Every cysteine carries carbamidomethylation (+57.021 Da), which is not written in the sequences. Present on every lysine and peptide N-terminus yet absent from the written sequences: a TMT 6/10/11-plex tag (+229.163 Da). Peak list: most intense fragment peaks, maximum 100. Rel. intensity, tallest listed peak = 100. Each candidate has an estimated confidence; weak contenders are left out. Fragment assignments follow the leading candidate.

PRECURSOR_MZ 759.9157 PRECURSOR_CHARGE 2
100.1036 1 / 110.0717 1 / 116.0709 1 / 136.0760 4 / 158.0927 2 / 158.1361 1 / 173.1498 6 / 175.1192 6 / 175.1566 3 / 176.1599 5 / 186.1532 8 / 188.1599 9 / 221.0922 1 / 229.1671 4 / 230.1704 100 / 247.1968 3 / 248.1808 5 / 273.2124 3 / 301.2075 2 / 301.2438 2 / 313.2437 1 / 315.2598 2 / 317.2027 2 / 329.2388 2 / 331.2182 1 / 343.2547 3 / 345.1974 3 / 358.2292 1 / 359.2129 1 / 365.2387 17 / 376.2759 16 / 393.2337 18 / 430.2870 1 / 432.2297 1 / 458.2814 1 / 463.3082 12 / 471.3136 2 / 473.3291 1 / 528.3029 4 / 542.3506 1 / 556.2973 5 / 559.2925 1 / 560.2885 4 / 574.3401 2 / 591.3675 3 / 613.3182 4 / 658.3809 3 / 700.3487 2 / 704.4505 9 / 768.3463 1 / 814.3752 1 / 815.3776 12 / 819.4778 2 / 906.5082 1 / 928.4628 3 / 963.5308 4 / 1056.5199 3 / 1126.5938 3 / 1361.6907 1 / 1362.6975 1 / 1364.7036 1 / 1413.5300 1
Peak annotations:
- y1 +K, 376.2759
- y2 +S, 463.3082
- y3 +Q, 591.3675
- y4 +L, 704.4505
- y5 +D, 819.4778
- y6 +S, 906.5082
- y7 +G, 963.5308
- y8 +Y, 1126.5938
- b1 +Y, 393.2337
- b2 +Y, 556.2973
- b3 +G, 613.3182
- b4 +S, 700.3487
- b5 +D, 815.3776
- b6 +L, 928.4628
- b7 +Q, 1056.5199
- y3-NH3, 574.3401
- a1, 365.2387
- a2, 528.3029
- Y immonium, 136.0760
- intact tag, 230.1704
Possible identities:
#1 YYGSDLQSK | very strong
Explained intensity: 68% | Backbone bonds with an ion: 8 of 8 | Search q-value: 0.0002 | Source protein: Long-chain specific acyl-CoA dehydrogenase (EMIHUDRAFT_360281, R1CPW4) | Position in protein: 329-337 | Residues whose order the peaks leave open: none

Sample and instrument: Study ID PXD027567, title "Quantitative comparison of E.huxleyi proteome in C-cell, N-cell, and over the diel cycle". Species: Emiliania huxleyi. The digest was prepared with trypsin. These are HCD spectra acquired on Q Exactive HF.